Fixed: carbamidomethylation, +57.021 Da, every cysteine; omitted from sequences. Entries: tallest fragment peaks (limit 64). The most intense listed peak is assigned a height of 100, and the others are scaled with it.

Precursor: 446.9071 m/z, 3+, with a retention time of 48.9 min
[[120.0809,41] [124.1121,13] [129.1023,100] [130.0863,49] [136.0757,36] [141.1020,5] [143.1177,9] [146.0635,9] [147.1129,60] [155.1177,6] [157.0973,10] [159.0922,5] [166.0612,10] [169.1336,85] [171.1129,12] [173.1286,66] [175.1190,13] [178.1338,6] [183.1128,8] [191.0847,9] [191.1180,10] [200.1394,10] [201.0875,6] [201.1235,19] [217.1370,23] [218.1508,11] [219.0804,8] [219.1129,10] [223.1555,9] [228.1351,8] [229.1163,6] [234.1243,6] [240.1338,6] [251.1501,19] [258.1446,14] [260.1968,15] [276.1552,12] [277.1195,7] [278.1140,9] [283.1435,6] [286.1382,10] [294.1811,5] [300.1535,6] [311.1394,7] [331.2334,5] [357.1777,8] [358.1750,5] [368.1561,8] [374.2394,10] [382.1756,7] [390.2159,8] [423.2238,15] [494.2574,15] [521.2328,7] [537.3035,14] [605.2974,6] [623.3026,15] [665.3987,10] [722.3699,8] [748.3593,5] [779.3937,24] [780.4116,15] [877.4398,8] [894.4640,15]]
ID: LMSLNDKYNLK
Est. probability: 0.95
PTMs: none
Calculated monoisotopic mass: 1337.7013 Da
Precursor mass error: -1.4 ppm
Intensity explained: 35%
Bond coverage: 6 of 10
Protein's organism: Treponema denticola
Observed mass: 1337.699 Da
Order not shown by the fragments: L1-L4, N5-D6
Peaks accounted for:
[[120.0809,41] [n/a] [124.1121,13] [n/a] [129.1023,100] [y1-H2O] [130.0863,49] [y1-NH3] [136.0757,36] [imm. Y] [141.1020,5] [n/a] [143.1177,9] [n/a] [146.0635,9] [n/a] [147.1129,60] [y1] [155.1177,6] [n/a] [157.0973,10] [n/a] [159.0922,5] [n/a] [166.0612,10] [n/a] [169.1336,85] [n/a] [171.1129,12] [n/a] [173.1286,66] [n/a] [175.1190,13] [n/a] [178.1338,6] [n/a] [183.1128,8] [n/a] [191.0847,9] [n/a] [191.1180,10] [n/a] [200.1394,10] [n/a] [201.0875,6] [n/a] [201.1235,19] [n/a] [217.1370,23] [a2] [218.1508,11] [n/a] [219.0804,8] [n/a] [219.1129,10] [n/a] [223.1555,9] [n/a] [228.1351,8] [n/a] [229.1163,6] [n/a] [234.1243,6] [n/a] [240.1338,6] [n/a] [251.1501,19] [n/a] [258.1446,14] [n/a] [260.1968,15] [y2] [276.1552,12] [n/a] [277.1195,7] [n/a] [278.1140,9] [n/a] [283.1435,6] [n/a] [286.1382,10] [n/a] [294.1811,5] [n/a] [300.1535,6] [n/a] [311.1394,7] [n/a] [331.2334,5] [n/a] [357.1777,8] [n/a] [358.1750,5] [internal NDK] [368.1561,8] [n/a] [374.2394,10] [y3] [382.1756,7] [n/a] [390.2159,8] [n/a] [423.2238,15] [n/a] [494.2574,15] [n/a] [521.2328,7] [internal NDKY] [537.3035,14] [y4] [605.2974,6] [n/a] [623.3026,15] [n/a] [665.3987,10] [y5] [722.3699,8] [n/a] [748.3593,5] [n/a] [779.3937,24] [n/a] [780.4116,15] [n/a] [877.4398,8] [y7-NH3] [894.4640,15] [y7]]
Apparently also in the isolation window: LGVEAFEK/2 at m/z 446.74, with 171.1129 b2, 276.1552 y2, 423.2238 y3, 494.2574 y4, 623.3026 y5, 722.3699 y6, 779.3937 y7

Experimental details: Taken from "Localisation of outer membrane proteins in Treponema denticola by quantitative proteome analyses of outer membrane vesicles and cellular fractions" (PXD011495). The sample derives from Treponema denticola ATCC 35405. Conditions of this sample: strain: ATCC 35405. The digesting enzyme was trypsin. MS/MS acquired on Q Exactive.